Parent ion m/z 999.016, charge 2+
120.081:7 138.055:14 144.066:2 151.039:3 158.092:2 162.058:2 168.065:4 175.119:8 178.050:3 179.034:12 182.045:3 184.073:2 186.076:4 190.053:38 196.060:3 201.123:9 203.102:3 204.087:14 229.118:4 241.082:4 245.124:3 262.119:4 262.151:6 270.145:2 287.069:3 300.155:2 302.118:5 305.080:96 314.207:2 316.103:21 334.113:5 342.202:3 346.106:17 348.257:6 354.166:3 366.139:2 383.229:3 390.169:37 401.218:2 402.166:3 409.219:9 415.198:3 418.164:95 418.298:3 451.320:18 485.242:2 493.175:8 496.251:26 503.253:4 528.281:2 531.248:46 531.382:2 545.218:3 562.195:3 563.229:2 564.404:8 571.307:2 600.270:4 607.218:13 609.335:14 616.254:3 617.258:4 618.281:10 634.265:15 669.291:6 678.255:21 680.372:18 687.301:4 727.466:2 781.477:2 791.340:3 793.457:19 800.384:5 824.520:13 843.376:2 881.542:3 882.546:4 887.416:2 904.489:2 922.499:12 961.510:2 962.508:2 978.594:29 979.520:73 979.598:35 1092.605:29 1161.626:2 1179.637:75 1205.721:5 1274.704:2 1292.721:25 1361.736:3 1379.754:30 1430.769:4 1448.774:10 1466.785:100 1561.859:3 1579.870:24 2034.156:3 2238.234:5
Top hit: [Acetyl]-M[Oxidation]DLISSLSLGELALSFSR, probability 0.99
Modifications: acetylation on the N-terminus and oxidation on M1
Matched intensity: 71%
Observed mass: 1996.017 Da
Residues whose order the peaks leave open: none
Peak annotations: immonium F = 120.081; y(1)-17 = 158.092; a(1) = 162.058; y(1) = 175.119; b(1) = 190.053; int IS = 201.123; int DL = 229.118; b(2)-64 = 241.082; y(2)-17 = 245.124; y(2) = 262.151; b(2)-18 = 287.069; int LGE = 300.155; b(2) = 305.080; int LIS = 314.207; int DLI = 342.202; b(3)-64 = 354.166; a(3) = 390.169; y(3) = 409.219; b(3) = 418.164; y(4) = 496.251; a(4) = 503.253; b(4) = 531.248; b(5)-18 = 600.270; y(5) = 609.335; b(5) = 618.281; y(6) = 680.372; b(6)-18 = 687.301; y(7) = 793.457; b(7)-18 = 800.384; b(8)-18 = 887.416; y(17)^2 = 904.489; y(8) = 922.499; y(9)-18 = 961.510; y(9)-18 iso1 = 962.508; y(9) = 979.520; y(10) = 1092.605; y(11)-18 = 1161.626; y(11) = 1179.637; y(12)-18 = 1274.704; y(12) = 1292.721; y(13)-18 = 1361.736; y(13) = 1379.754; y(14)-18 = 1448.774; y(14) = 1466.785; y(15)-18 = 1561.859; y(15) = 1579.870

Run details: Species: Rattus norvegicus. Sample conditions: material: hippocampus; time: aged (70 weeks old at start); tmt mix: ethanol gavage and water gavage rats; fraction: 8. Proteins were proteolysed with trypsin. Run on Q Exactive HF.